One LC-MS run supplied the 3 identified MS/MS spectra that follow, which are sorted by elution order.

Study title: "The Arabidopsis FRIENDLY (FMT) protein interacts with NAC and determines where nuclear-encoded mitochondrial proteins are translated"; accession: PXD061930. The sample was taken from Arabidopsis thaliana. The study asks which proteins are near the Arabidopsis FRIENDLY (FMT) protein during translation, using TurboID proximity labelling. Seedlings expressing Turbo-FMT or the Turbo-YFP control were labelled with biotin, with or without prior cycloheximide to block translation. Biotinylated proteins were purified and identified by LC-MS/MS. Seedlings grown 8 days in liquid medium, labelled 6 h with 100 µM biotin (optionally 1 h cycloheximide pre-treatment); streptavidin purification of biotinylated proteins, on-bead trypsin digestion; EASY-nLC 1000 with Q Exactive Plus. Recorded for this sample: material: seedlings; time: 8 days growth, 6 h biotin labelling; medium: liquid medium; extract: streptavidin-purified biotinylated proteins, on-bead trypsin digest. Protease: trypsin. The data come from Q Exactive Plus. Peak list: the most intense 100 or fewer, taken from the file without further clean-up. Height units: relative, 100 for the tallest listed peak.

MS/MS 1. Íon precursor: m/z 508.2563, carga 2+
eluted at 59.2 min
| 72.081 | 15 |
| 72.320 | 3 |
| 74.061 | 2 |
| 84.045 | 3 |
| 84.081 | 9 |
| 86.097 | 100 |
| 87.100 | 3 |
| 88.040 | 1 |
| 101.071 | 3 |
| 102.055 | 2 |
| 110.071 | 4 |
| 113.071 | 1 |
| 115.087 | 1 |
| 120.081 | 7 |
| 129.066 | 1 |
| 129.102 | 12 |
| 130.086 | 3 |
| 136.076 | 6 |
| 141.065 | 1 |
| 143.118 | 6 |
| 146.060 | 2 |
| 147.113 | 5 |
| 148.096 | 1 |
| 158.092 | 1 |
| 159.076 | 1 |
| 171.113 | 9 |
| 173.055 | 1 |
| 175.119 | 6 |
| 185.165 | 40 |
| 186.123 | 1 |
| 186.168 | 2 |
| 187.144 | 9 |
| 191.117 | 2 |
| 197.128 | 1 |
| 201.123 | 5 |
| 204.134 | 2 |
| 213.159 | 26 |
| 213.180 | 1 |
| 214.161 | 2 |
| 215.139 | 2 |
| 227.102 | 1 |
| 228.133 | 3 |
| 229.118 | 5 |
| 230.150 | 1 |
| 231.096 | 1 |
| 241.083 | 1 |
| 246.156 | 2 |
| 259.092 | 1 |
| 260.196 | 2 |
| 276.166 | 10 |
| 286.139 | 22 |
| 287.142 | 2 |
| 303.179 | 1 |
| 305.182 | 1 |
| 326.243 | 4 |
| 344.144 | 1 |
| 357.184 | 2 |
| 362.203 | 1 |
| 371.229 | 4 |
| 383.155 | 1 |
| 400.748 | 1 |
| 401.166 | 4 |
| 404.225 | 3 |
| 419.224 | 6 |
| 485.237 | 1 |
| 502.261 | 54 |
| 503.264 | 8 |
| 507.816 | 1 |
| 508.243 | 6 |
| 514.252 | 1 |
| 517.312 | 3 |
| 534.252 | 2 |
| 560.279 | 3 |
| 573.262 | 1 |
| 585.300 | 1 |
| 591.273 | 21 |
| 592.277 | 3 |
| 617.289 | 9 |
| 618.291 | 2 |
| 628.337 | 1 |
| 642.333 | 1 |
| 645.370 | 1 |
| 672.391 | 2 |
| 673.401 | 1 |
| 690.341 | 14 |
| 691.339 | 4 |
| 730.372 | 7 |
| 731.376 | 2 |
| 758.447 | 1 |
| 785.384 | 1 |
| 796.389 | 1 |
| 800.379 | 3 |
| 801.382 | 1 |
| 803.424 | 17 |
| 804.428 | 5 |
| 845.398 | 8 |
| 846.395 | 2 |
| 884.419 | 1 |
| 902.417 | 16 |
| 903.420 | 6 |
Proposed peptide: LGDLDPETR (confident, 99%)
Explained intensity: 50%
Bonds covered: 7 of 8
Assigned peaks:
86.097 → imm. L/I
502.261 → y4
286.139 → b3
902.417 → y8
276.166 → y2
617.289 → y5
171.113 → b2
845.398 → y7
503.264 → y4 iso1
730.372 → y6
903.420 → y8 iso1
175.119 → y1
143.118 → a2
201.123 → internal DL-CO
229.118 → internal DL
401.166 → internal GDLD
87.100 → imm. L/I iso1
84.045 → imm. E-H2O
731.376 → y6 iso1
287.142 → b3 iso1
74.061 → imm. T
618.291 → y5 iso1
846.395 → y7 iso1
102.055 → imm. E
344.144 → internal DLD
158.092 → y1-NH3
227.102 → internal PE
485.237 → y4-NH3
231.096 → internal ET
514.252 → b5
88.040 → imm. D
173.055 → internal GD

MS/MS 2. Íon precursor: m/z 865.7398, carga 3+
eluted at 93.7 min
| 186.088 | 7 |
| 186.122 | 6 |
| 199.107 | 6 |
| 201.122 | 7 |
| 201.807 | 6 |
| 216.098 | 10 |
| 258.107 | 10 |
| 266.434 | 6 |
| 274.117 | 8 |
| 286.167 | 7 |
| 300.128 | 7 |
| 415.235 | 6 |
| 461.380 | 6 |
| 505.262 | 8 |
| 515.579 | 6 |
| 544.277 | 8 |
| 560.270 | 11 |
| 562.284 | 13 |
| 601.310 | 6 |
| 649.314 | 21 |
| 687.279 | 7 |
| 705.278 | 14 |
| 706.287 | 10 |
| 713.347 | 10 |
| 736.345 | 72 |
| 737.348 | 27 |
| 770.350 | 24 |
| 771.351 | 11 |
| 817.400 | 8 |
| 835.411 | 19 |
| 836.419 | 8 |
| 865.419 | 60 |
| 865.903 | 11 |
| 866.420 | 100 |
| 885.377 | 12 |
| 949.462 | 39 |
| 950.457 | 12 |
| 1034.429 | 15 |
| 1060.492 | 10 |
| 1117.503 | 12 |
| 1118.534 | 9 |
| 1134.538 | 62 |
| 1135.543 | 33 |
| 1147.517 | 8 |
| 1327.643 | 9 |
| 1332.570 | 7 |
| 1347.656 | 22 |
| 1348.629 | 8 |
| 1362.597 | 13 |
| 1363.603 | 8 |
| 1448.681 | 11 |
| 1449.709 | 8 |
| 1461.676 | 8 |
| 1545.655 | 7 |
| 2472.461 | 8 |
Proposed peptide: WSSSQEPTMITGGVGQNVSSGTQEK (confident, 99%)
Explained intensity: 61%
Bonds covered: 13 of 24
Assigned peaks:
736.345 → y7
1134.538 → y11
949.462 → y9
1135.543 → y11 iso1
737.348 → y7 iso1
1347.656 → y14
649.314 → y6
835.411 → y8
1034.429 → b9
705.278 → b6
562.284 → y5
1362.597 → b13
950.457 → y9 iso1
1117.503 → y11-NH3
885.377 → b8-H2O
1448.681 → y15
216.098 → internal SQ
258.107 → internal QE
1060.492 → y10-NH3
706.287 → b6 iso1
274.117 → b2
1147.517 → b10
817.400 → y8-H2O
1363.603 → b13 iso1
836.419 → y8 iso1
544.277 → y5-H2O
505.262 → y4
1461.676 → b14
186.088 → internal GQ
300.128 → internal GQN
687.279 → b6-H2O
199.107 → internal PT

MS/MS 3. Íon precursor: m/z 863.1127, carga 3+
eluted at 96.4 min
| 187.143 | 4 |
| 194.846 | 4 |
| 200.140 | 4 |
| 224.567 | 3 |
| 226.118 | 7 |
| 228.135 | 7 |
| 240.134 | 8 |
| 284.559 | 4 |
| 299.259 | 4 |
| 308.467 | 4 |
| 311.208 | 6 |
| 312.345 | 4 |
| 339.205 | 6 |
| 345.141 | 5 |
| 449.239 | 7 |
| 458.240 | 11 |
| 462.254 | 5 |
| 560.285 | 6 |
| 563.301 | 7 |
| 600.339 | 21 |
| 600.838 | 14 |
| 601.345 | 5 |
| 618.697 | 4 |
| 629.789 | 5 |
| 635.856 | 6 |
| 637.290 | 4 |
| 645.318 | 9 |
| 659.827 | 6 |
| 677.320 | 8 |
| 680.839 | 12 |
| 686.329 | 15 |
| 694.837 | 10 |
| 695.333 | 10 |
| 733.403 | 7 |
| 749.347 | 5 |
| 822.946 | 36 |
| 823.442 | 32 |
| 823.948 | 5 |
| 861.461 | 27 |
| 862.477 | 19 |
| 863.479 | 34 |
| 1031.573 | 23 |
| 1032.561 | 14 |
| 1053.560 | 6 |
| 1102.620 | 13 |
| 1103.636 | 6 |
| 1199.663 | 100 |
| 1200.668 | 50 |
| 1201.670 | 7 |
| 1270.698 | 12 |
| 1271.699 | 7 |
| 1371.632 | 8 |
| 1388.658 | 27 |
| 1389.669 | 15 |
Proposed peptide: KESSENGKTENLAPAGLGAGLTSLDK (probable, 90%)
Explained intensity: 61%
Bonds covered: 8 of 25
Assigned peaks:
1199.663 → y13
1200.668 → y13 iso1
861.461 → y9
1388.658 → b13
1031.573 → y11
600.339 → y13++
686.329 → b13-NH3++
1389.669 → b13 iso1
600.838 → y13++ iso1
1102.620 → y12
1270.698 → y14
694.837 → b13++
695.333 → b13++ iso1
240.134 → b2-H2O
1371.632 → b13-NH3
1201.670 → y13 iso2
226.118 → internal PAG
1271.699 → y14 iso1
228.135 → internal NL
733.403 → y7
563.301 → y5
339.205 → internal PAGL
635.856 → y14++
462.254 → y4
601.345 → y13++ iso2
345.141 → internal TEN
200.140 → internal NL-CO